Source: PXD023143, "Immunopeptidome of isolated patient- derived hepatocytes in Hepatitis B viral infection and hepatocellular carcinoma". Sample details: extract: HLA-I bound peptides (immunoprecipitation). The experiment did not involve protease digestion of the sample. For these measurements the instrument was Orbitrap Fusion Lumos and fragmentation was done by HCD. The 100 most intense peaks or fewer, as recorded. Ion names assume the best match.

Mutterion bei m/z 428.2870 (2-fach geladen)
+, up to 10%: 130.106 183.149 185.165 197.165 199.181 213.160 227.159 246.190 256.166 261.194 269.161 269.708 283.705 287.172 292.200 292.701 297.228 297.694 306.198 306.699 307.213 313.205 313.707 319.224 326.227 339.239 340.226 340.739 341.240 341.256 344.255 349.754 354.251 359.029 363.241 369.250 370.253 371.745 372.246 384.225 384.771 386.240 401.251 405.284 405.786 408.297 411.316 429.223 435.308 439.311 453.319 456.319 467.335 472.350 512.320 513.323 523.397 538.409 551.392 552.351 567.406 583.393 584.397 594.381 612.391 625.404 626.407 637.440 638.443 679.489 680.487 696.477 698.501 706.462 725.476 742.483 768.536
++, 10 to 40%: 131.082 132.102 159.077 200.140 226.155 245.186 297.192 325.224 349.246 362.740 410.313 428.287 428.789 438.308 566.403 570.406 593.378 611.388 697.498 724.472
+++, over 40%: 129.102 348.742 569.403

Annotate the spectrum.
y1 +L 132.102, y2 +L 245.186, y3 +V 344.255, y4 +K 472.350, y5 +P 569.403, y6 +K 697.498, y7 +A 768.536, y7(2+) 384.771, b2 +SA 159.077, b3 +K 287.172, b4 +P 384.225, b5 +K 512.320, b6 +V 611.388, b6(2+) 306.198, b7 +L 724.472, b7(2+) 362.740, y6-NH3(2+) 340.739, b3-H2O 269.161, b6-H2O 593.378, b6-H2O(2+) 297.192, b7-H2O 706.462, a2 131.082, a6 583.393, a7 696.477, precursor(2+) 428.287, internal VL-CO 185.165, internal AK 200.140, internal VL 213.160, internal KP 226.155, internal PKV 325.224, internal KVL 341.256, internal KPK 354.251, internal PKVL 438.308, internal KPKV 453.319, internal KP+i 227.159, y2+i 246.190, b6-H2O(2+)+i 297.694, b6(2+)+i 306.699, internal PKV+i 326.227, y6-NH3(2+)+i 341.240, b7(2+)+i 363.241, precursor(2+)+i 428.789, internal PKVL+i 439.311, b5+i 513.323, y5+i 570.406, a6+i 584.397, b6-H2O+i 594.381, b6+i 612.391, y6+i 698.501, b7+i 725.476

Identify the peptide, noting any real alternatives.
  SAKPKVLL: very high